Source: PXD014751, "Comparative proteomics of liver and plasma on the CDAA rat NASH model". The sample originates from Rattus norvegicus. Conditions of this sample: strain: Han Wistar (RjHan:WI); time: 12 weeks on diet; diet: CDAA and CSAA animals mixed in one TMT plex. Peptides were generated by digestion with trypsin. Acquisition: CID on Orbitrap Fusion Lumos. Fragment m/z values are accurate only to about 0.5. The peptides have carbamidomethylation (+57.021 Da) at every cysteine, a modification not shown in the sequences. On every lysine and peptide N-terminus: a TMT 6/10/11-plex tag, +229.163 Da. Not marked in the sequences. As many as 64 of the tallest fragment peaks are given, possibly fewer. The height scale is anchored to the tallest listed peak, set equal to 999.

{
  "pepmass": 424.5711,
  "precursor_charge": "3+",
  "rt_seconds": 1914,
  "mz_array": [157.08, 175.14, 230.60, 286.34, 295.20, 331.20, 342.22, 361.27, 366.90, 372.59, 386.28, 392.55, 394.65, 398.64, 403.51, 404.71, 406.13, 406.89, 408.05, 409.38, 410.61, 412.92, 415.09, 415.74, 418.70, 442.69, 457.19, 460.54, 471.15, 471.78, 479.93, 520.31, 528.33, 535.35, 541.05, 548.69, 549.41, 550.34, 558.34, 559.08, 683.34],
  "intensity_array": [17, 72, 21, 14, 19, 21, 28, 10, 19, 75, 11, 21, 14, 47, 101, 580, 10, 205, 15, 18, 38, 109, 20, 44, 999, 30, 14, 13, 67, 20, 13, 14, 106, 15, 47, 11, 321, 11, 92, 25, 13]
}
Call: PRAEEERR, low; or RAPEEERR, very low
Precursor neutral mass: 1270.691 Da
Peak labels for the leading candidate: {"prec-H2O(3+)": 418.70, "b7(2+)": 549.41, "b5(2+)": 406.89, "y1": 175.14, "b6(2+)": 471.15, "b4(2+)": 342.22, "y3(2+)": 230.60, "y2": 331.20}